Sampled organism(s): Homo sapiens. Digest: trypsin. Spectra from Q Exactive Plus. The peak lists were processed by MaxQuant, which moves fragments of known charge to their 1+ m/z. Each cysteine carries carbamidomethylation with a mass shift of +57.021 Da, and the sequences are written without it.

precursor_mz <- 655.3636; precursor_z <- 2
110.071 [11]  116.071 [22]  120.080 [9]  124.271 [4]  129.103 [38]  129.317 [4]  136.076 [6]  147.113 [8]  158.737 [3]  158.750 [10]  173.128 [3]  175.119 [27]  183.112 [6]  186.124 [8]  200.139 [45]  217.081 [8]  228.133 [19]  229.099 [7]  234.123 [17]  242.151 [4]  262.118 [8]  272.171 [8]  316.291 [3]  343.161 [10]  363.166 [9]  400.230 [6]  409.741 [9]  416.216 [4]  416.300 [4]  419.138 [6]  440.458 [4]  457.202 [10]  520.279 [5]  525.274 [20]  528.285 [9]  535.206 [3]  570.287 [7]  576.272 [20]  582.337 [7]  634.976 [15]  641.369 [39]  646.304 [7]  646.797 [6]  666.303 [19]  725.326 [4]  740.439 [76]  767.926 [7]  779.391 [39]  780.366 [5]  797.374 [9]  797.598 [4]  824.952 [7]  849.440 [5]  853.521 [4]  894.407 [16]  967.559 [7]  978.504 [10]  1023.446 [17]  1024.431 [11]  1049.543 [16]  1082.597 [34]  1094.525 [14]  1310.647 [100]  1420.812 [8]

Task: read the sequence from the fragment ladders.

The precursor appears at m/z 655.3636 with charge 2+; its neutral mass is 1308.713 Da.

Beginning at water plus a proton (19.018), read the y ions from the C-terminus:
y1 175.119: +156.101 = R
y2 272.171: +97.052 = P
y3 400.230: +128.059 = Q
y4 528.285: +128.055 = Q
y5 641.369: +113.084 = L/I
y6 740.439: +99.070 = V
y7 853.521: +113.082 = L/I
y8 967.559: +114.038 = N
y9 1082.597: +115.038 = D
MH+ minus the last y ion: 227.12 = maybe A + R, or L/I + N, or Q + V; order not shown

Here is the b series, read from the N-terminus and starting from a proton (1.007):
b2 228.133: +227.126 = maybe A + R, or L/I + N, or Q + V; order not shown
b3 343.161: +115.028 = D
b4 457.202: +114.041 = N
b5 570.287: +113.085 = L/I

Combined: (227.126 Da)DNLVLQQPR. These steps give only the mass of each gap. Any L could be I.

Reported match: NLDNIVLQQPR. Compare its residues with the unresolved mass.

The gap of 227.126 is NL, calculated 227.127.
Calculated mass 1308.715 Da; observed 1308.713 Da.

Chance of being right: 99%
Explained peaks: 175.119 y1 +R; 272.171 y2 +P; 400.230 y3 +Q; 528.285 y4 +Q; 641.369 y5 +L; 740.439 y6 +V; 853.521 y7 +I; 967.559 y8 +N; 1082.597 y9 +D; 228.133 b2 +NL; 343.161 b3 +D; 457.202 b4 +N; 570.287 b5 +I; 200.139 a2